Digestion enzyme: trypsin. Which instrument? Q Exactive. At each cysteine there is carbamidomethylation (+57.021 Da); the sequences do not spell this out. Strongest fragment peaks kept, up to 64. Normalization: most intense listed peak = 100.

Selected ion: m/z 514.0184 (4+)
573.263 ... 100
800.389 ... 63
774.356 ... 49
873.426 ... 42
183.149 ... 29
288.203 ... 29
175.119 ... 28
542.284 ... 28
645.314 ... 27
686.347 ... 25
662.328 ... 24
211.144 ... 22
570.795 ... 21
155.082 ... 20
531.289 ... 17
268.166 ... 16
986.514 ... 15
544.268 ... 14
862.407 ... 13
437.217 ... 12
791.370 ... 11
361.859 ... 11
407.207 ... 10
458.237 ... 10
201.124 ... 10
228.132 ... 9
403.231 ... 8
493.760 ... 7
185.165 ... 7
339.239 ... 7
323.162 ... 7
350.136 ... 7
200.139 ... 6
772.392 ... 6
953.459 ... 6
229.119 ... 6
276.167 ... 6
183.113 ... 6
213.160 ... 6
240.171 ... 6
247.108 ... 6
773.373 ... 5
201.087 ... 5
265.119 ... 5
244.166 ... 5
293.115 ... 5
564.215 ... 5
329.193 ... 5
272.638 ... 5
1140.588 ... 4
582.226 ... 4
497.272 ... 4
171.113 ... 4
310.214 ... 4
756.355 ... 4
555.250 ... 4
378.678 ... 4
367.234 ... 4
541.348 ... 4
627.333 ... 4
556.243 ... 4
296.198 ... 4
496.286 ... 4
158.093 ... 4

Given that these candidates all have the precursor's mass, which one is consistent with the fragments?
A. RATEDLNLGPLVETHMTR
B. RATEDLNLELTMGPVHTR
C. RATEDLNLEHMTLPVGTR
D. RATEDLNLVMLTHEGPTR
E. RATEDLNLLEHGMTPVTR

A

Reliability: very strong, 99%
Identified fragments: {"175.119": "y1", "276.167": "y2", "407.207": "y3", "544.268": "y4", "272.638": "y4²⁺", "645.314": "y5", "323.162": "y5²⁺", "774.356": "y6", "873.426": "y7", "437.217": "y7²⁺", "986.514": "y8", "493.760": "y8²⁺", "542.284": "y9²⁺", "361.859": "y9³⁺", "1140.588": "y10", "570.795": "y10²⁺", "627.333": "y11²⁺", "329.193": "b3", "458.237": "b4", "573.263": "b5", "686.347": "b6", "800.389": "b7", "158.093": "y1-NH3", "756.355": "y6-H2O", "378.678": "y6-H2O²⁺", "555.250": "b5-H2O", "556.243": "b5-NH3", "953.459": "b9-NH3", "772.392": "a7", "155.082": "internal GP", "171.113": "internal LG", "183.149": "internal PL-CO", "185.165": "internal LV-CO", "201.124": "internal DL-CO", "211.144": "internal PL", "213.160": "internal LV", "229.119": "internal DL", "268.166": "internal LGP", "310.214": "internal PLV", "367.234": "internal GPLV"}
Probable co-eluting peptide: YEGMTVAEMQDLR, 3+, precursor 514.90. Ions: y2 288.203, b2 293.115, b3 350.136, y3 403.231, y4 531.289, b5 582.226, y5 662.328, y6 791.370, y7 862.407